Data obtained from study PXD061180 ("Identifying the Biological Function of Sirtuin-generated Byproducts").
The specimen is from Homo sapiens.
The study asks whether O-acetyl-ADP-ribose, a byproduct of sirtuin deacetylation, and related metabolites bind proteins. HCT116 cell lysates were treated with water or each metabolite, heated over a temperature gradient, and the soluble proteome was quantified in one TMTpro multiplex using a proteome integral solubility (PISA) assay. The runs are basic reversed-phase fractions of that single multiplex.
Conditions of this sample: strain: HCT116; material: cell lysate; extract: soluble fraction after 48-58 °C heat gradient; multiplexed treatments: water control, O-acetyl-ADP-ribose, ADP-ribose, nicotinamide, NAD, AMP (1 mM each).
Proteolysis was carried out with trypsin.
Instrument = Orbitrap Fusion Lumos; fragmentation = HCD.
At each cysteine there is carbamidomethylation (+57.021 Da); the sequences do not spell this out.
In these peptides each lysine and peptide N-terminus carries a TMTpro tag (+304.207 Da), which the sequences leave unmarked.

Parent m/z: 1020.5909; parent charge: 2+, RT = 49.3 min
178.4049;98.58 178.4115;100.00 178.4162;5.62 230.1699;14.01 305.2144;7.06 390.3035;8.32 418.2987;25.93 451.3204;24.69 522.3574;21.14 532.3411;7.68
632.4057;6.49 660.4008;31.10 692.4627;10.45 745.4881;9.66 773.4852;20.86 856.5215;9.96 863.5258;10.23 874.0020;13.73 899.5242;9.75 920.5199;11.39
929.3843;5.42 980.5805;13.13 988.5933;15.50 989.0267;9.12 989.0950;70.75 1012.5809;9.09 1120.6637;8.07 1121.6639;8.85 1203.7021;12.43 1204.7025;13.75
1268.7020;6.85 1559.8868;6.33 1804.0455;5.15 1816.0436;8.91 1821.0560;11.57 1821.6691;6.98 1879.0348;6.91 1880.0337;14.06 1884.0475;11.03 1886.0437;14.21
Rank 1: LNQIM[Oxidation]VGTGNGLAK
Estimated confidence: 99%
Alternatives: nothing close
Monoisotopic mass: 2039.1694 Da | Error: -1.1 ppm | Cleavages seen: 9 of 13 | Source protein: WD repeat-containing protein 70 (WDR70, Q9NW82) | Position in protein: 483-496 | Species: Homo sapiens | Measured neutral mass: 2039.167 Da
Assignments: tag ion at 305.2144, a1 at 390.3035, b1 at 418.2987, y1 at 451.3204, y2 at 522.3574, b2 at 532.3411, a3 at 632.4057, b3 at 660.4008, y4 at 692.4627, a4 at 745.4881, b4 at 773.4852, b5-CH4SO at 856.5215, y6 at 863.5258, b5 at 920.5199, parent-CH4SO++ at 988.5933, y9 at 1120.6637, y9 isotope at 1121.6639, y10-CH4SO at 1203.7021, y10-CH4SO isotope at 1204.7025